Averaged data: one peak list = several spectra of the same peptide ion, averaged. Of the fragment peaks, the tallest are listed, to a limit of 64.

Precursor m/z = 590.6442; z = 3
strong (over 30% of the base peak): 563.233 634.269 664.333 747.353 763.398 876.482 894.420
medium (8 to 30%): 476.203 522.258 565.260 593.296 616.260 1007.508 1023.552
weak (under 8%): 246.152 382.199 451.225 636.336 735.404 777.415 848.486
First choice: VHDVAAAVLFLASDDAR, 99%
Elemental formula: C78H124N22O25; Order not fixed by the main ion series: V1-V4, A16-R17
Annotation: y6 at 634.269, b8 at 763.398, y7 at 747.353, b7 at 664.333, y5 at 563.233, y8 at 894.420, b9 at 876.482, b6 at 593.296, b10 at 1023.552, y9 at 1007.508, b5 at 522.258, y4 at 476.203, y6-H2O at 616.260, y2 at 246.152, b4 at 451.225, b8++ at 382.199, a8 at 735.404, a7 at 636.336, a9 at 848.486

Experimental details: Species of origin: Zea mays. Which fragmentation method? CID.